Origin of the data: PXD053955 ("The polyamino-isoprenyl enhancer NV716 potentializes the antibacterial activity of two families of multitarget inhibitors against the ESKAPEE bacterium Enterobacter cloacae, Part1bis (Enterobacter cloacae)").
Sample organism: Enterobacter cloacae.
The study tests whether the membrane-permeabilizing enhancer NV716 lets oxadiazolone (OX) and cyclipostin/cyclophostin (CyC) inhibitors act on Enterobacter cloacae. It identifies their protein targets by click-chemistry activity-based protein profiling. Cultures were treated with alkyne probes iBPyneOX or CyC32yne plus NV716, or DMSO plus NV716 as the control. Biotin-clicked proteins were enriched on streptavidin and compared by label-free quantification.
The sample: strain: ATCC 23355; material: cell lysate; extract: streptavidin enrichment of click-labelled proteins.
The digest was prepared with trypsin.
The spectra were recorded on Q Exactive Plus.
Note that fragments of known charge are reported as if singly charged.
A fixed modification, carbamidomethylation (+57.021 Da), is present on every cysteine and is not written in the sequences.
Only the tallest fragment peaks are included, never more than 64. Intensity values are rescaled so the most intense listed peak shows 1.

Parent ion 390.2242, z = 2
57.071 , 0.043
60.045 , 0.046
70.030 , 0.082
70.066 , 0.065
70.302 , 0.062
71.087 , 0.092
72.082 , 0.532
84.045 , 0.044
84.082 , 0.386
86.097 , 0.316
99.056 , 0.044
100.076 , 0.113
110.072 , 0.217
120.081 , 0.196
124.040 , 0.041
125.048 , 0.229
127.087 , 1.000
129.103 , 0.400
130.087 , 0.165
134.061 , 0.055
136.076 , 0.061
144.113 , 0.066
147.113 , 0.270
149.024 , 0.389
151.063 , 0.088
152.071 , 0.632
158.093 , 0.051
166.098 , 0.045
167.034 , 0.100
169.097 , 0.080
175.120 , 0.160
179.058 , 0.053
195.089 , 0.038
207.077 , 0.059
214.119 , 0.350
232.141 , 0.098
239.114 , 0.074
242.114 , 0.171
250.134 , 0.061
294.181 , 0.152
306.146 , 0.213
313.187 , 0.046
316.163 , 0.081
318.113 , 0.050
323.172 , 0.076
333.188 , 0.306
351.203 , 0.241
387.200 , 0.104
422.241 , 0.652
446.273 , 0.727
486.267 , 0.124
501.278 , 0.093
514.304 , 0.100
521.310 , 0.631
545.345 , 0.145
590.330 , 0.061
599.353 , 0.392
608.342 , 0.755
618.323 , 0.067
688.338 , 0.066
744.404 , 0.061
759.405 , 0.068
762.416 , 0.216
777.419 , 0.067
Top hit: K(carb)SVAGFK
Assignment confidence: 50%
Competing matches: (carb)-KSVAGFK (prob. 40%)
Measured neutral mass: 778.434 Da
Ions assigned, assuming the first: S immonium = 60.05, V immonium = 72.08, K-NH3 immonium = 84.08, F immonium = 120.08, y(1)-H2O = 129.10, y(1)-NH3 = 130.09, a(1) = 144.11, y(1) = 147.11, b(2)-NH3 = 242.11, y(2) = 294.18, y(3) = 351.20, y(4) = 422.24, b(5) = 486.27, y(5) = 521.31, y(6)-H2O = 590.33, y(6) = 608.34